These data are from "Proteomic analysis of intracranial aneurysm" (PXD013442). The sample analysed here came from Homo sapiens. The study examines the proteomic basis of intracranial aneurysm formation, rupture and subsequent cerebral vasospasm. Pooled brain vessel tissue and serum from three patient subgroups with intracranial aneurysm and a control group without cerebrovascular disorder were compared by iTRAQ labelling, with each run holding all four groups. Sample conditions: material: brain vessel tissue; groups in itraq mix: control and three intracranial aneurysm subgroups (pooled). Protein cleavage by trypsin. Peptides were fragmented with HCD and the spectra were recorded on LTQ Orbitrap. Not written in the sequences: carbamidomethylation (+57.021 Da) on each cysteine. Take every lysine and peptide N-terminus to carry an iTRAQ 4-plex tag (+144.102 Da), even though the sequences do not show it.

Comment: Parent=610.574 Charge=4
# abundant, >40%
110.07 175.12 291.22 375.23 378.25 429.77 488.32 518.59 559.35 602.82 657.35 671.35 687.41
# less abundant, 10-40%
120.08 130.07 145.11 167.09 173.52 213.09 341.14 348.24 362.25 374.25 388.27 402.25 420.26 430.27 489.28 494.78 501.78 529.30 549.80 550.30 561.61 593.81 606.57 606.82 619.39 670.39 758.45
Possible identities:
- EAEKLESEHPDQAQAILSR (confidence 99%)
Matched intensity: 59%
Bonds covered: 10 of 18
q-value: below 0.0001
Protein: Spectrin beta chain, non-erythrocytic 1 (SPTBN1, Q01082)
Protein positions: 1018-1036
Observed mass: 2438.267 Da
Residues the ladder does not order: E1-E6, S7-E8, P10-D11, L17-S18
Peaks accounted for: 559.35 y5, 671.35 b9^2, 518.59 b11^3, 687.41 y6, 602.82 b8^2, 110.07 imm H, 488.32 y4, 175.12 y1, 375.23 y3, 758.45 y7, 145.11 tag ion, 494.78 b6^2, 402.25 internal EK, 213.09 internal PD, 341.14 internal PDQ, 374.25 internal EK-CO, 593.81 b8-H2O^2, 670.39 y6-NH3, 529.30 b7-H2O^2, 550.30 y10^2 isotope, 549.80 y10^2